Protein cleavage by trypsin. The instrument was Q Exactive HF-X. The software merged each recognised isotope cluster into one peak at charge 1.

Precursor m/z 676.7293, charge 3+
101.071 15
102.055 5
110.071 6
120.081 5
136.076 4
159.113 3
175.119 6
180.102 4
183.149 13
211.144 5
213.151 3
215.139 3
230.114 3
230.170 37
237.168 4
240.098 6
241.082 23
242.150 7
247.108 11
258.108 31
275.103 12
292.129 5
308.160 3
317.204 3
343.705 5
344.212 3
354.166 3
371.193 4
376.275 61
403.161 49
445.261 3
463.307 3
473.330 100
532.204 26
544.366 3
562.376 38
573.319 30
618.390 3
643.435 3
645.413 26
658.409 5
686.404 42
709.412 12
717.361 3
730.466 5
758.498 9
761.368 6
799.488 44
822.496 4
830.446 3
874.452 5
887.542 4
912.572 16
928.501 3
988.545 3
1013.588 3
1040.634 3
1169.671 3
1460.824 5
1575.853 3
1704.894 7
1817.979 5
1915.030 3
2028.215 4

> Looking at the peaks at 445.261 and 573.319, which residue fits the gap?
The spacing of 128.058 matches glutamine (Q), whose residue mass is 128.059.

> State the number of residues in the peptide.
Residues: 14.

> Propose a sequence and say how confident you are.
1. (tmt)-NTQIIIQEESGIPK(tmt) [confident, 99%]

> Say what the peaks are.
y2 = 473.33, y1 = 376.28, b5 = 799.49, b4 = 686.40, intact tag = 230.17, int. QE = 258.11, b3 = 573.32, b6 = 912.57, Imm-Q = 101.07, int. IP-CO = 183.15, int. QI = 242.15, int. QE-H2O = 240.10, a4 = 658.41, Imm-E = 102.06, int. IP = 211.14, y5 = 730.47, int. IQE = 371.19, y2^2+ = 237.17, y4 = 643.44, y7 = 988.55, b7 = 1040.63, b8 = 1169.67, int. TQ = 230.11, b1 = 344.21, b2 = 445.26

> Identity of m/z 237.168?
m/z 237.168: y2^2+, the last 2 residues (PK), charge 2+.

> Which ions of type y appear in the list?
y1, y2, y4, y5 and y7.

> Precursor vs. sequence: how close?
The calculated value is m/z 676.7296, and the resulting error is -0.4 ppm.

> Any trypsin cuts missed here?
None present.